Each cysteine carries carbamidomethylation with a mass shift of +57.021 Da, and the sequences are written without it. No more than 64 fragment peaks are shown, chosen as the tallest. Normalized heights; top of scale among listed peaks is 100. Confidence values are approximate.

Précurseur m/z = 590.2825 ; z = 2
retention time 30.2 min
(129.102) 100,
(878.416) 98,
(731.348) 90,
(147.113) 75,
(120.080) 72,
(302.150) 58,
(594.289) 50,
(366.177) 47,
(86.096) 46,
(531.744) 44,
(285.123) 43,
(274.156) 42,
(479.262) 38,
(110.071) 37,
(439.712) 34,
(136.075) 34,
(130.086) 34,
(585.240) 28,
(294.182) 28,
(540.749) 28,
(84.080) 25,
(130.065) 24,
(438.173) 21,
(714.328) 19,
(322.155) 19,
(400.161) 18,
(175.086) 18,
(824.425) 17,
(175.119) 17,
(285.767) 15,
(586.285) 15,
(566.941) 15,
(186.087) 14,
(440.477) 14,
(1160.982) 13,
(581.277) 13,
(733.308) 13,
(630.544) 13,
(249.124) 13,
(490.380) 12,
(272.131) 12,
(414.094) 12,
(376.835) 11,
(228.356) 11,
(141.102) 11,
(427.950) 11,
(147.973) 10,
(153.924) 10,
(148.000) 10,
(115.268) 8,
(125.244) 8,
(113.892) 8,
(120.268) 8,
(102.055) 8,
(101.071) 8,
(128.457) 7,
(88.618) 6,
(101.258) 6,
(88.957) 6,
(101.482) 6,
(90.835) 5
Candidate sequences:
1. VW[Oxidation]FHDANFK (high, 90%)
Modifications: oxidation on W2
Formula: C57H74N14O14
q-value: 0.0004
Order not shown by the fragments: A6-N7
Annotation:
84.080  imm K-NH3
110.071  imm H
120.080  imm F
129.102  y1-H2O
130.086  y1-NH3
147.113  y1
186.087  internal AN
274.156  a2
294.182  y2
302.150  b2
366.177  y6 2+
400.161  internal FHD
438.173  internal HDAN
439.712  y7 2+
479.262  y4
531.744  y8-H2O 2+
540.749  y8 2+
581.277  parent-H2O 2+
594.289  y5
714.328  y6-NH3
731.348  y6
878.416  y7

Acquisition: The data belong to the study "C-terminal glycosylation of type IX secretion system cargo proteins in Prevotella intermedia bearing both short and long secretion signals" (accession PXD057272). Source organism: Prevotella intermedia ATCC 25611 = DSM 20706. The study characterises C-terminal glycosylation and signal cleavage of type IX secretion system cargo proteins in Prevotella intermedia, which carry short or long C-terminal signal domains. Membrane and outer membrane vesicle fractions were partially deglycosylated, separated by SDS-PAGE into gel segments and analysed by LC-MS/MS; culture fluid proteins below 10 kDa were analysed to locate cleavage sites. Sample details: strain: ATCC 25611; medium: brain-heart infusion and tryptic soy broth with hemin, vitamin K and cysteine; time: 24 h growth. Protein digestion was performed with trypsin. Measured on Orbitrap Fusion Lumos.